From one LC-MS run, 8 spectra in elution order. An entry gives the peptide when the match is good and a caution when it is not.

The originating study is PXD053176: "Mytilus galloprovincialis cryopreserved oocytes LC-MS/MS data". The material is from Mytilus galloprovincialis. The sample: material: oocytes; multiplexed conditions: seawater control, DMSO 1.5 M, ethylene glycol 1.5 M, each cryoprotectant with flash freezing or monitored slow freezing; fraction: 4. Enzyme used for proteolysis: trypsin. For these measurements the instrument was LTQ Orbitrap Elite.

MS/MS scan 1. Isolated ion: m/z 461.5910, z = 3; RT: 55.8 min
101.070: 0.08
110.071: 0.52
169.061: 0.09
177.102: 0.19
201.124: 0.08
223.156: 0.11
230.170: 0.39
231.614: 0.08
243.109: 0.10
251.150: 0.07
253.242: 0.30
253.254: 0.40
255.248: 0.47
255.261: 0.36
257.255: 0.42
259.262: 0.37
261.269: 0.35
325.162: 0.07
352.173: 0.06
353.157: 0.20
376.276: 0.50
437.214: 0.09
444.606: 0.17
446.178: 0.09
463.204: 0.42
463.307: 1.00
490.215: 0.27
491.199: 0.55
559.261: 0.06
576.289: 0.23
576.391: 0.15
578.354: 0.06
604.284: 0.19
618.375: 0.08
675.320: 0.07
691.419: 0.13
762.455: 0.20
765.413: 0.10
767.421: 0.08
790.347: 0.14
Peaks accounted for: 101.070 a1 | 110.071 imm(H) | 169.061 b2-NH3 | 201.124 internal-IS | 223.156 internal-HI-CO | 230.170 whole tag | 243.109 b3 | 251.150 internal-HI | 353.157 b4-H2O | 376.276 y1 | 437.214 internal-HIAD | 463.307 y2 | 490.215 b5-H2O | 491.199 b5-NH3 | 576.391 y3 | 604.284 b6-NH3 | 675.320 b7-NH3 | 691.419 y4 | 762.455 y5 | 790.347 b8-NH3
Candidates:
  QGGQHIADISK[TMT6plex] [0.99]
Calculated monoisotopic mass: 1381.7517 Da | Share of listed intensity explained: 53% | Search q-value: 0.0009 | Taxon: Mytilus galloprovincialis

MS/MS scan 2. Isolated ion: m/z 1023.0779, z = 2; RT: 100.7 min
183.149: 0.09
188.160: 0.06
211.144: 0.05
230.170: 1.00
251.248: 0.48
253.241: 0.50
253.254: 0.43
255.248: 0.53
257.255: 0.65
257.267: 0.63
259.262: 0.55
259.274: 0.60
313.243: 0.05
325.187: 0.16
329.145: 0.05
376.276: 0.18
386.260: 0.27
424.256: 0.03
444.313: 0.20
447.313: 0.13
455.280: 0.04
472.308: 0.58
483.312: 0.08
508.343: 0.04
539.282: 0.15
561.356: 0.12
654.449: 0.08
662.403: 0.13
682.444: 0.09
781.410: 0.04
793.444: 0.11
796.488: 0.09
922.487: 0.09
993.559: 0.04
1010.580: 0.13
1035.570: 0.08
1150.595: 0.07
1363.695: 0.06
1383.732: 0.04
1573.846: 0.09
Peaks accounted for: 230.170 whole tag | 325.187 internal-PIN | 329.145 internal-NVD | 376.276 y1 | 424.256 internal-PINV | 444.313 a2 | 447.313 y2 | 455.280 b2-NH3 | 472.308 b2 | 539.282 internal-PINVD | 561.356 y3 | 654.449 a4 | 662.403 y4 | 682.444 b4 | 793.444 y5 | 796.488 b5 | 922.487 y6 | 993.559 b7-NH3 | 1010.580 b7 | 1035.570 y7 | 1150.595 y8 | 1573.846 y12
Candidates:
  NK[TMT6plex]PINVDIEMTNAK[TMT6plex] [0.99]
Calculated monoisotopic mass: 2044.1393 Da | Share of listed intensity explained: 42% | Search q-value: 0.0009 | Taxon: Mytilus galloprovincialis

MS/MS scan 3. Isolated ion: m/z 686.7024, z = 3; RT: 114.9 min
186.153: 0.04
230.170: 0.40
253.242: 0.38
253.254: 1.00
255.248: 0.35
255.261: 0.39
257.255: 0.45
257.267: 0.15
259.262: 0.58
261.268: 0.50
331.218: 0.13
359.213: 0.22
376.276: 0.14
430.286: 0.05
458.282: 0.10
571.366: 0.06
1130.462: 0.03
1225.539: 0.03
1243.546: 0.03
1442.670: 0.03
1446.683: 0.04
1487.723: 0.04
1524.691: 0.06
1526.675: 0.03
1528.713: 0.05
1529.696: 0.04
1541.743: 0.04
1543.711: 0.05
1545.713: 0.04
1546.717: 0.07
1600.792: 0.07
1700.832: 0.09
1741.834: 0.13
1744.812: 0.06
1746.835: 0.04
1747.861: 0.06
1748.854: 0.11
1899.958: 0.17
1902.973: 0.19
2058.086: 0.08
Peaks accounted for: none
Candidates: no peptide assigned

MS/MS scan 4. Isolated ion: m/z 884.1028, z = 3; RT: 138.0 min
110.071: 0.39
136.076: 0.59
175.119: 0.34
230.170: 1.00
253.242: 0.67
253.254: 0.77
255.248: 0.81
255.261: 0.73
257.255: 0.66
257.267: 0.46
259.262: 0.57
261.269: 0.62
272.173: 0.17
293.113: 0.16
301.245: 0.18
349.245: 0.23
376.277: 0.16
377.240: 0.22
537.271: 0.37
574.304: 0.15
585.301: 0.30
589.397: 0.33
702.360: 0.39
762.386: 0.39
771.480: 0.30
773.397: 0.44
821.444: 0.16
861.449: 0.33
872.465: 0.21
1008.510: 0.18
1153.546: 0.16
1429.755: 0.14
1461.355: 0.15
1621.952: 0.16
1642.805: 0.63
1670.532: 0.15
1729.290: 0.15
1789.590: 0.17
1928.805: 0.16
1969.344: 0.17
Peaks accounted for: 136.076 imm(Y) | 175.119 y1 | 230.170 whole tag | 349.245 a1 | 377.240 b1 | 537.271 b2 | 589.397 y3 | 762.386 b5 | 861.449 b6 | 1153.546 b8
Candidates:
  [TMT6plex]-FC[Carbamidomethyl]PAGVYEYVETEDGN[Deamidated]GK[TMT6plex]R [0.70]
  [TMT6plex]-FC[Carbamidomethyl]PAGVYEYVETEDGNGK[TMT6plex]R at M+1 [0.05]
Either deamidation, or the instrument picked a heavier isotope.

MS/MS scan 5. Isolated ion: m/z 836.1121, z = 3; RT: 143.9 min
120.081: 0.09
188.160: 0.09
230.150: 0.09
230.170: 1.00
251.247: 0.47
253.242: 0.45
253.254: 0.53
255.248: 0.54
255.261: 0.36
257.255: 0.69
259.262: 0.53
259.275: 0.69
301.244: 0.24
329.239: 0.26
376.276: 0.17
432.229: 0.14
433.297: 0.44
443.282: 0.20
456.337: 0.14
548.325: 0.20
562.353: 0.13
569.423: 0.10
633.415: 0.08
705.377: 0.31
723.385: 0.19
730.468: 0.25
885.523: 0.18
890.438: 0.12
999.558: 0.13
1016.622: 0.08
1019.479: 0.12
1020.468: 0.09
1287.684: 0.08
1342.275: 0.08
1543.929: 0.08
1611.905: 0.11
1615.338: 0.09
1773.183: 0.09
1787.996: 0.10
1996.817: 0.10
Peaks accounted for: 230.170 whole tag | 376.276 y1 | 433.297 y2 | 456.337 b2 | 548.325 y3 | 569.423 b3 | 885.523 b7 | 999.558 b8
Candidates:
  [TMT6plex]-IILGGSDNTVSMIQDGQN[Deamidated]GK[TMT6plex] [0.70]

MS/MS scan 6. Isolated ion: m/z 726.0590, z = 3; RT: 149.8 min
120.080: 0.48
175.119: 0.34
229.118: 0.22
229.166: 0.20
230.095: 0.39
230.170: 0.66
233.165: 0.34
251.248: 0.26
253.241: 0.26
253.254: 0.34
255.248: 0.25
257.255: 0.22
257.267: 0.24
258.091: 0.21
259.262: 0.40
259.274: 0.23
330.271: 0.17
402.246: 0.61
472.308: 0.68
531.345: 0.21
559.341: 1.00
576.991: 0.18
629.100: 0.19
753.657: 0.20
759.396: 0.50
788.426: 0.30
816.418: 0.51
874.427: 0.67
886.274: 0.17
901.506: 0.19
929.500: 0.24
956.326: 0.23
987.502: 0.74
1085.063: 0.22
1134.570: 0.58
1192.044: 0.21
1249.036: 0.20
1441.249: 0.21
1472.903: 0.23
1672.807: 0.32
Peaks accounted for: 120.080 imm(F) | 175.119 y1 | 229.118 internal-ID | 230.095 internal-PC[Carbamidomethyl]-CO | 230.170 whole tag | 258.091 internal-PC[Carbamidomethyl] | 330.271 a1 | 402.246 y4 | 472.308 b2 | 531.345 a3 | 559.341 b3 | 759.396 y7 | 788.426 a5 | 816.418 b5 | 874.427 y8 | 901.506 a6 | 929.500 b6 | 987.502 y9 | 1134.570 y10
Candidates:
  K[TMT6plex]NSPC[Carbamidomethyl]ILFIDEIDAVGR [0.99]
Calculated monoisotopic mass: 2175.1561 Da | Share of listed intensity explained: 63% | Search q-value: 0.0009 | Taxon: Mytilus galloprovincialis

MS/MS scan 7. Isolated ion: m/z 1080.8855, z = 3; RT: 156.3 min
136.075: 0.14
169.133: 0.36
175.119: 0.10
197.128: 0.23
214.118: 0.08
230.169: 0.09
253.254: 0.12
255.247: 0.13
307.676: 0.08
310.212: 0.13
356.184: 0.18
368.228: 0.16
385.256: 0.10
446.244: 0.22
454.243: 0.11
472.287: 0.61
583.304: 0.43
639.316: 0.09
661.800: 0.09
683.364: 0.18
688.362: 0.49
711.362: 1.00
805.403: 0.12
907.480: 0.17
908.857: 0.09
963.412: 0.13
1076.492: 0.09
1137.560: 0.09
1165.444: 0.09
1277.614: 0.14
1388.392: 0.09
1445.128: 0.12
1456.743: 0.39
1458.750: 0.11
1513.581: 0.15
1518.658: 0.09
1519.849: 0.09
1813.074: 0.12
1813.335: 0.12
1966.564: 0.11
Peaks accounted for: 136.075 imm(Y) | 169.133 internal-PV-CO | 175.119 y1 | 197.128 internal-PV | 214.118 internal-VN | 230.169 whole tag | 310.212 internal-IPV | 356.184 b4^2 | 368.228 y3-NH3 | 385.256 y3 | 446.244 b2 | 454.243 b6^2 | 472.287 y4 | 583.304 b3 | 639.316 b10-H2O^2 | 683.364 a4 | 688.362 y6 | 711.362 b4 | 907.480 b6 | 963.412 y8 | 1076.492 y9 | 1137.560 b8 | 1277.614 b10-H2O | 1456.743 y13
Candidates:
  [TMT6plex]-TDHQPVTEASYVNIPVIALC[Carbamidomethyl]N[Deamidated]TDSPLR [0.90]
Calculated monoisotopic mass: 3239.6335 Da | Share of listed intensity explained: 77% | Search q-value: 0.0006 | Taxon: Mytilus galloprovincialis

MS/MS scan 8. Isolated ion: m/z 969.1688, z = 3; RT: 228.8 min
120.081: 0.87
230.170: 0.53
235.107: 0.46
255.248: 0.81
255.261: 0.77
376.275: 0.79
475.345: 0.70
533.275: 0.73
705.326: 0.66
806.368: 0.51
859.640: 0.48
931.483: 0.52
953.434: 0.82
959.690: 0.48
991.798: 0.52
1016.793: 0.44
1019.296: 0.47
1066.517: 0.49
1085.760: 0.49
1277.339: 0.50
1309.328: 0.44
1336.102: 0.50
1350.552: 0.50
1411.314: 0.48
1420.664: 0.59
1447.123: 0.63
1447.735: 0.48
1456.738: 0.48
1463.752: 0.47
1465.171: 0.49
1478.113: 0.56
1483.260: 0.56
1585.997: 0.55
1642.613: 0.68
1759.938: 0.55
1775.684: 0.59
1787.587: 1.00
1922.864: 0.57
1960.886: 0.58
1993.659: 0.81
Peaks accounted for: 120.081 imm(F) | 230.170 whole tag | 376.275 y1 | 475.345 y2 | 533.275 b3 | 705.326 b5 | 806.368 b6 | 953.434 b7 | 1066.517 b8
Candidates:
  [TMT6plex]-STN[Deamidated]GDTFLGGEDFDNALVSFLVK[TMT6plex] [0.85]
Calculated monoisotopic mass: 2904.4799 Da | Share of listed intensity explained: 26% | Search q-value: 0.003 | Taxon: Mytilus galloprovincialis